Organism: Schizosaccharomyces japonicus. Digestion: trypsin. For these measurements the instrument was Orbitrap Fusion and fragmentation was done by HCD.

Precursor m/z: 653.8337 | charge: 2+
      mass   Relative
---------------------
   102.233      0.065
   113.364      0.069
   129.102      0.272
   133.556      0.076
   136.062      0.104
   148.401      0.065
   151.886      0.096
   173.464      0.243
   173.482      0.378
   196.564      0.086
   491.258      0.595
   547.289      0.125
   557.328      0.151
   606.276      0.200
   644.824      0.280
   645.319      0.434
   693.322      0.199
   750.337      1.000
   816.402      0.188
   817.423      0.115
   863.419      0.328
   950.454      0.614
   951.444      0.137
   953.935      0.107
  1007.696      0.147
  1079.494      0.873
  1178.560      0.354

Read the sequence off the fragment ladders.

In neutral form, the 2+ precursor at m/z 653.8337 has a mass of 1305.653 Da.

y ladder from the C-terminus, baseline water + proton = 19.018:
y? 491.258: +472.240 = an open gap
y? 606.276: +115.018 = maybe D
y? 693.322: +87.046 = S
y? 750.337: +57.015 = G
y? 863.419: +113.082 = L/I
y? 950.454: +87.035 = S
y? 1079.494: +129.040 = E
y? 1178.560: +99.066 = V
Going from the last y ion to the whole peptide (MH+): 128.10 = K

b series read N-terminus first; origin at a proton (1.007):
b? 557.328: +556.321 = an open gap
b? 816.402: +259.074 = an open gap
Mass difference, last b ion to MH+ minus H2O: 472.25 = an open gap

The steps fix KVESLGS(115.018 Da)(472.240 Da), where a mass stands for residues that they leave open. Mass does not tell L from I, so L stands for either.

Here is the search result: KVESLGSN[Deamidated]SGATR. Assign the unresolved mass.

Gap 115.018 -> N[Deamidated] (115.027)
Gap 472.240 -> SGATR (472.239)
Peptide mass: 1305.652 Da (calculated).

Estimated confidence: firm, 99%
Interpreted peaks:
* 491.26 = y5
* 606.28 = y6
* 693.32 = y7
* 750.34 = y8
* 863.42 = y9
* 950.45 = y10
* 1079.49 = y11
* 1178.56 = y12
* 557.33 = b5
* 816.40 = b8
* 644.82 = precursor-H2O++
* 645.32 = precursor-NH3++